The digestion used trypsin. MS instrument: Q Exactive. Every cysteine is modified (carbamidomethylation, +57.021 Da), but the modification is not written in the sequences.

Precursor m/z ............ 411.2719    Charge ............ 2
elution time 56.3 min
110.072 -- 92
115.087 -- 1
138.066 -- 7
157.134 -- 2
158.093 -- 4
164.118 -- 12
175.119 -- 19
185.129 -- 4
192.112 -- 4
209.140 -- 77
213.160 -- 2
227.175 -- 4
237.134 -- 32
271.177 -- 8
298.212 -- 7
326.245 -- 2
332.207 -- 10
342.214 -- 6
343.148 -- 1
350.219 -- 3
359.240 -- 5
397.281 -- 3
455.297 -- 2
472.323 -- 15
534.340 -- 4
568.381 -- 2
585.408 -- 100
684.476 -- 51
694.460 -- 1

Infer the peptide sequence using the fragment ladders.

The neutral mass calculated from the precursor m/z 411.2719 and charge 2+ is 820.529 Da.

Start at 19.018 (water plus a proton) and follow the y series from the C-terminus:
y1 175.119: +156.101 = R
y3 359.240: +184.121 = a gap that may be A + L/I (this step gives no order)
y4 472.323: +113.083 = L/I
y5 585.408: +113.085 = L/I
y6 684.476: +99.068 = V
From the end of the y ladder to the whole peptide (MH+): 137.06 = H

Stepping through the b ions from the N-terminus, beginning from a proton (1.007):
b2 237.134: +236.127 = a gap that may be H + V (this step gives no order)
b3 350.219: +113.085 = L/I
b5 534.340: +184.121 = a gap that may be A + L/I (this step gives no order)
The whole peptide (MH+ - H2O) lies 269.19 above the last b ion, matching a gap that may be L/I + R (this step gives no order)

b 534.340 plus y 359.240 differs from the neutral mass plus two protons by 71.04 = A
b 534.340 plus y 175.119 differs from the neutral mass plus two protons by 113.08 = L/I

The peptide that matches is HVLLAIR, with a calculated mass of 820.528 Da. The ladders do not distinguish L from I.

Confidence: 98%
Annotated peaks:
- 110.072: imm(H)
- 157.134: internal-LA-CO
- 158.093: y1-NH3
- 175.119: y1
- 185.129: internal-LA
- 209.140: a2
- 213.160: internal-VL
- 227.175: internal-LL
- 237.134: b2
- 271.177: y2-NH3
- 298.212: internal-LLA
- 326.245: internal-VLL
- 332.207: b3-H2O
- 342.214: y3-NH3
- 350.219: b3
- 359.240: y3
- 397.281: internal-VLLA
- 455.297: y4-NH3
- 472.323: y4
- 534.340: b5
- 568.381: y5-NH3
- 585.408: y5
- 684.476: y6